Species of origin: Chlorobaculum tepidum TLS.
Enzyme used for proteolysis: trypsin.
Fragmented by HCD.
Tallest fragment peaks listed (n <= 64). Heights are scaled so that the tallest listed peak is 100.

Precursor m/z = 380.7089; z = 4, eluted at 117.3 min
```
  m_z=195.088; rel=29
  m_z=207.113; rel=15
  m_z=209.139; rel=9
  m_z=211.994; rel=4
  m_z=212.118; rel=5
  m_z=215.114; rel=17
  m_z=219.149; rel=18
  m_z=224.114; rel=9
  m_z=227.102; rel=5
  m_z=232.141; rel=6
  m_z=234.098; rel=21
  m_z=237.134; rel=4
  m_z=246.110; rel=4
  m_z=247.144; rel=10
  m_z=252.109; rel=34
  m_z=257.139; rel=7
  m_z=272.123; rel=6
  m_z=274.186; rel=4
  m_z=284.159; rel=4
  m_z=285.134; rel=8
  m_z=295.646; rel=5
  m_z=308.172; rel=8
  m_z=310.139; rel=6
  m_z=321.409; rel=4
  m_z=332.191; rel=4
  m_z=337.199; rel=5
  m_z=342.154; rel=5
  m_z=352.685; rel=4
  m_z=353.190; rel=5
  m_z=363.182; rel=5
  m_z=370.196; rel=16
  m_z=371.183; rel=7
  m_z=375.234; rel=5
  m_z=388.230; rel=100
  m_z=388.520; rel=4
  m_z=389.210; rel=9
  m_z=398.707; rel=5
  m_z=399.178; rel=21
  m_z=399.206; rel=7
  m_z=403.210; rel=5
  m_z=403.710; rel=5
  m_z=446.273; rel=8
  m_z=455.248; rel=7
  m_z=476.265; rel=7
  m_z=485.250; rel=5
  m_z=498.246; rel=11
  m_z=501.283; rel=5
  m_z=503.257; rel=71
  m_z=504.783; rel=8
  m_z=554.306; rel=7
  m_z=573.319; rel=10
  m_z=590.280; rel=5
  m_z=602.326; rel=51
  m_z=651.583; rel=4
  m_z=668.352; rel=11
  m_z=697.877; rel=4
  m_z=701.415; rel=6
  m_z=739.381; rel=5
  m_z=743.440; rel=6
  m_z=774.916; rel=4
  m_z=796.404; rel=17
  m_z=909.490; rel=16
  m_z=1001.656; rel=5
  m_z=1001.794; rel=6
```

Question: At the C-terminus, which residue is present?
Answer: It is arginine (R).

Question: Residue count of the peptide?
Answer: 15 residues long.

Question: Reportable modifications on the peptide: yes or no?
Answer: No, nothing to report.

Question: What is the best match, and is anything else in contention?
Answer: LGGHFVLGHVDGVGR [0.99]

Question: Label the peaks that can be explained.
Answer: y4 = 388.230, y5 = 503.257, y6 = 602.326, int(GGH) = 252.109, int(GH) = 195.088, int(GGHF) = 399.178, int(FV-CO) = 219.149, y2-NH3 = 215.114, y8 = 796.404, y9 = 909.490, y7++ = 370.196, int(FV) = 247.144, int(HV-CO) = 209.139, int(LGH) = 308.172, int(HF) = 285.134, y10++ = 504.783, int(HF-CO) = 257.139, y9++ = 455.248, y2 = 232.141, int(VDG) = 272.123, y8++ = 398.707, int(GHF) = 342.154, y7 = 739.381, y5-H2O = 485.250, int(HV) = 237.134

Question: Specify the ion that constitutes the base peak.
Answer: The ion y4 gives the peak at m/z 388.230; it corresponds to the last 4 residues (GVGR), charge 1+.